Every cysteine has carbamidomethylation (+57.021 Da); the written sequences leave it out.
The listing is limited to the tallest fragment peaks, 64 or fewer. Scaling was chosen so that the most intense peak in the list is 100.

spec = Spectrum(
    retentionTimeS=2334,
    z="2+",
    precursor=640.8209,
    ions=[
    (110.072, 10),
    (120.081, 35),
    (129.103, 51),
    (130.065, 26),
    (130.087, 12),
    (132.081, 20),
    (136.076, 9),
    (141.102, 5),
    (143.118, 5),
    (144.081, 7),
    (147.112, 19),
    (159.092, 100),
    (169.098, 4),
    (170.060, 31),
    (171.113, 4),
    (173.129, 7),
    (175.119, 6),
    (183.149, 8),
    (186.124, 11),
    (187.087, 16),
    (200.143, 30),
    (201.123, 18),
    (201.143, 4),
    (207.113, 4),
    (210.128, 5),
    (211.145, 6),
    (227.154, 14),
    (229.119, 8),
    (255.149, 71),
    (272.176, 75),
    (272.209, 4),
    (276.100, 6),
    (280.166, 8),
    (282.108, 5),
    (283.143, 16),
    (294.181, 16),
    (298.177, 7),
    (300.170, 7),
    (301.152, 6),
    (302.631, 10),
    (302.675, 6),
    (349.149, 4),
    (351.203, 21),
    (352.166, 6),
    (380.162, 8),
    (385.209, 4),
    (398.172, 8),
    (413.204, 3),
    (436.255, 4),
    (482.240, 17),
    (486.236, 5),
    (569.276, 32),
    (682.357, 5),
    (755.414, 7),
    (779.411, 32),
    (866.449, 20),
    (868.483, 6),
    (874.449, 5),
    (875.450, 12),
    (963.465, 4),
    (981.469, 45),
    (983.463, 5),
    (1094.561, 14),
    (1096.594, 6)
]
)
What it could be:
1) WLDSPISMGFK (99%)
Elemental formula: C60H89N13O16S
Monoisotopic mass: 1279.6271 Da
Precursor error: +0.1 ppm
Intensity explained: 59%
Backbone bonds with an ion: 10 of 10
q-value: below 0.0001
Source protein: ATPase H transporting lysosomal accessory (EmuJ_001172000, A0A068Y055)
Position in protein: 127-137
Species: Echinococcus multilocularis
Neutral mass: 1279.627 Da
Peaks accounted for:
147.112 y1
294.181 y2
351.203 y3
482.240 y4
569.276 y5
682.357 y6
779.411 y7
866.449 y8
981.469 y9
1094.561 y10
300.170 b2
129.103 y1-H2O
130.087 y1-NH3
963.465 y9-H2O
272.176 a2
173.129 internal-IS-CO
183.149 internal-PI-CO
201.123 internal-IS
211.145 internal-PI
229.119 internal-LD
276.100 internal-SMG
280.166 internal-SPI-H2O
298.177 internal-SPI
385.209 internal-SPIS
413.204 internal-LDSP
486.236 internal-PISMG
120.081 immonium F
159.092 immonium W

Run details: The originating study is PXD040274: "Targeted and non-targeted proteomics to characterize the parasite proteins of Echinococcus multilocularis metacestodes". Sample source (organism): Echinococcus multilocularis. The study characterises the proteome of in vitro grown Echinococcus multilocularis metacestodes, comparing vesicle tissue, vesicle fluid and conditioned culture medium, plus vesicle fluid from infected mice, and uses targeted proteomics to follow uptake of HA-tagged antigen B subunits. The protease here was trypsin. The data were collected using HCD fragmentation.